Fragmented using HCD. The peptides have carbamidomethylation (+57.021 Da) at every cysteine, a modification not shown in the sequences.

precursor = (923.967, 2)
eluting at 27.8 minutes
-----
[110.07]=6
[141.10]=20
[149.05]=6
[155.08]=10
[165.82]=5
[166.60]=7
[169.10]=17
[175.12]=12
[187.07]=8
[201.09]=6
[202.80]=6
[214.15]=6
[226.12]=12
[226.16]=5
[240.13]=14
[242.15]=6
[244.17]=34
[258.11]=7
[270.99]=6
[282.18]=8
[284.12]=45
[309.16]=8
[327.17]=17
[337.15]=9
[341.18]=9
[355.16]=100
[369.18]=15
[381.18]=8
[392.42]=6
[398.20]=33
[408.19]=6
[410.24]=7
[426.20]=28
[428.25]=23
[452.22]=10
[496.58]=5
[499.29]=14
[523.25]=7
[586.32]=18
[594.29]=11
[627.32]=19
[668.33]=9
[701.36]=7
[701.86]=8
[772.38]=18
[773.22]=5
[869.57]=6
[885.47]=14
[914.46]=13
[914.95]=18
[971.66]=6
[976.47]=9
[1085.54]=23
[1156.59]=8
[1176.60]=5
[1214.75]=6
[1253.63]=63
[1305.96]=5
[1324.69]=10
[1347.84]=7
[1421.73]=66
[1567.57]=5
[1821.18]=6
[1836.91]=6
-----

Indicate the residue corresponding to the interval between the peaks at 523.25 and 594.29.
Observed difference: 71.04. Matching residue: alanine (A). Residue mass: 71.04.

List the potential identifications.
1. APGEAPAPAAELGESAPSPK (confidence 0.99)

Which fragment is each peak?
  141.10 a2
  155.08 int. PG
  169.10 b2
  187.07 int. GE
  201.09 int. EA
  226.12 b3
  226.16 y2-H2O
  240.13 int. APA
  244.17 y2
  258.11 int. GEA
  284.12 int. PGE
  327.17 a4
  337.15 b4-H2O
  355.16 b4
  369.18 int. EAPA
  398.20 a5
  408.19 b5-H2O
  410.24 y4-H2O
  426.20 b5
  428.25 y4
  452.22 int. PGEAP
  499.29 y5
  523.25 b6
  586.32 y6
  594.29 b7
  627.32 y13^2+
  772.38 y8
  885.47 y9
  914.95 prec-H2O^2+
  1085.54 y11
  1156.59 y12
  1253.63 y13
  1421.73 y15

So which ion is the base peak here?
The signal at m/z 355.16 is annotated b4: the first 4 residues (APGE), charge 1+.

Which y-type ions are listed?
y2, y4, y5, y6, y8, y9, y11, y12, y13 and y15.